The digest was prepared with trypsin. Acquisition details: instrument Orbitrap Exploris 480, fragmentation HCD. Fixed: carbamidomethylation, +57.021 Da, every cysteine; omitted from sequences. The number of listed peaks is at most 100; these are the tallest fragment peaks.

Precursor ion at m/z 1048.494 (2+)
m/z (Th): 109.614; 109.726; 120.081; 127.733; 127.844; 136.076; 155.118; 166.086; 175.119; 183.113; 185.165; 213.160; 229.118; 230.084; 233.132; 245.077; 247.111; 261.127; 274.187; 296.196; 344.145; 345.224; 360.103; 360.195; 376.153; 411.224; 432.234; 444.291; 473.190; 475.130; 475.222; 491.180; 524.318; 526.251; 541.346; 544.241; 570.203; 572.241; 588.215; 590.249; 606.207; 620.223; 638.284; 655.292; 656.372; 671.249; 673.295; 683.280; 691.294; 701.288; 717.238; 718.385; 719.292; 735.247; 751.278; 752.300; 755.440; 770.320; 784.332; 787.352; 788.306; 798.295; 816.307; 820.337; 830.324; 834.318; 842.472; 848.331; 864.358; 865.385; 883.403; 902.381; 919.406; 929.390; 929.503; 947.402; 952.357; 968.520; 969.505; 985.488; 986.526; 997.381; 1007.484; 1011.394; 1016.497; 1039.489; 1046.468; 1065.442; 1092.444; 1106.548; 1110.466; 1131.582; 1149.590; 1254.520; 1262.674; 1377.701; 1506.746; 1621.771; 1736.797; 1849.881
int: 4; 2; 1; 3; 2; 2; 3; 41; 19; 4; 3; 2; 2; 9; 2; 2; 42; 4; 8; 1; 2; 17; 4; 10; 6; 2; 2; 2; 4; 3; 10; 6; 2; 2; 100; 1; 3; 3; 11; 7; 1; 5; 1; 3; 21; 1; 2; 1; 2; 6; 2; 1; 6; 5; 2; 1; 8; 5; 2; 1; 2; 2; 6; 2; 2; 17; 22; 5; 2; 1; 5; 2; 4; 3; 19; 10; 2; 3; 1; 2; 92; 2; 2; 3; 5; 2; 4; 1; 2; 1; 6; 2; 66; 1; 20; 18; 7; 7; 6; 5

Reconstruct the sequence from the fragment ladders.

The precursor, m/z 1048.494 with charge state 2+, has neutral mass 2094.973 Da.

y fragments, read from the C-terminus, starting with one water and one proton (19.018):
y1 175.119: +156.101 = R
y2 274.187: +99.068 = V
y3 345.224: +71.037 = A
y4 444.291: +99.067 = V
y5 541.346: +97.055 = P
y6 656.372: +115.026 = D
y7 755.440: +99.068 = V
y8 842.472: +87.032 = S
y9 929.503: +87.031 = S
y10 986.526: +57.023 = G
y11 1149.590: +163.064 = Y
y12 1262.674: +113.084 = L/I
y13 1377.701: +115.027 = D
y14 1506.746: +129.045 = E
y15 1621.771: +115.025 = D
y16 1736.797: +115.026 = D
y17 1849.881: +113.084 = L/I
MH+ - last y ion: 246.10 = possibly M(+15.99) + V (order not shown)

For the b series, read from the N-terminus and start from a proton (1.007):
b2 247.111: +246.104 = possibly M(+15.99) + V (order not shown)
b3 360.195: +113.084 = L/I
b4 475.222: +115.027 = D
b5 590.249: +115.027 = D
b6 719.292: +129.043 = E
b7 834.318: +115.026 = D
b8 947.402: +113.084 = L/I
b9 1110.466: +163.064 = Y
b11 1254.520: +144.054 = possibly G + S (order not shown)

Putting the steps together: [246.104 Da]LDDEDLYGSSVDPVAVR. This is not a full sequence. I and L are not distinguished.

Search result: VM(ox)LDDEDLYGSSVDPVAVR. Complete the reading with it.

VM(ox) weighs 246.104, for the gap of 246.104.
Calculated mass 2094.978 Da; observed 2094.973 Da.

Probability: 99%
Annotation: Y immonium (136.076), y1 (175.119), b2-CH4SO (183.113), int LD (229.118), int M(ox)L-CO (233.132), int DE (245.077), b2 (247.111), int M(ox)L (261.127), y2 (274.187), b3-CH4SO (296.196), int LDD (344.145), y3 (345.224), int DDE (360.103), b3 (360.195), int M(ox)LD (376.153), b4-CH4SO (411.224), y4 (444.291), int LDDE (473.190), int DDED (475.130), b4 (475.222), int M(ox)LDD (491.180), y5-NH3 (524.318), b5-CH4SO (526.251), y5 (541.346), b5-H2O (572.241), b5 (590.249), b6-CH4SO (655.292), y6 (656.372), a6 (691.294), b6-H2O (701.288), b6 (719.292), y7 (755.440), b7-CH4SO (770.320), b7-H2O (816.307), b7 (834.318), y8 (842.472), b8-CH4SO (883.403), a8 (919.406), b8-H2O (929.390), y9 (929.503), b8 (947.402), y10-H2O (968.520), y10-NH3 (969.505), y10 (986.526), prec-CH4SO++ (1016.497), prec-H2O++ (1039.489), b9-CH4SO (1046.468), b9 (1110.466), y11-H2O (1131.582), y11 (1149.590), b11 (1254.520), y12 (1262.674), y13 (1377.701), y14 (1506.746), y15 (1621.771), y16 (1736.797), y17 (1849.881)